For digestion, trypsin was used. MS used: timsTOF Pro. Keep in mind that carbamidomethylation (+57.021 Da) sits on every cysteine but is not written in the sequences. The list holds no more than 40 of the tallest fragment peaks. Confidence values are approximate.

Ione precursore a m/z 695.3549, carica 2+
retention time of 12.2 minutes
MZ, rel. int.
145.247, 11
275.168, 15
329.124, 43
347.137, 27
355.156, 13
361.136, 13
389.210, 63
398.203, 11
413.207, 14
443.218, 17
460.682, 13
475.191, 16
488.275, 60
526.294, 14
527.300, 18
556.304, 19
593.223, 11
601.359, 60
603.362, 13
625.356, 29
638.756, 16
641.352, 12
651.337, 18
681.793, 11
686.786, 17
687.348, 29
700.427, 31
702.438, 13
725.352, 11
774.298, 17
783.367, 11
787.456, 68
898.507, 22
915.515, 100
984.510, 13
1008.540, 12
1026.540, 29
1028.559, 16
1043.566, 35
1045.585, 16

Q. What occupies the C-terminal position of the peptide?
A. Lysine, written K.

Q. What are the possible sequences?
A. CSVQQSVIVNQK
Probability: 99%
Alternative assignments: none

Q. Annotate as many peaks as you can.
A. 275.168 y2; 389.210 y3; 488.275 y4; 601.359 y5; 700.427 y6; 787.456 y7; 915.515 y8; 1043.566 y9; 347.137 b3; 475.191 b4; 1026.540 y9-NH3; 329.124 b3-H2O; 443.218 int SVQQ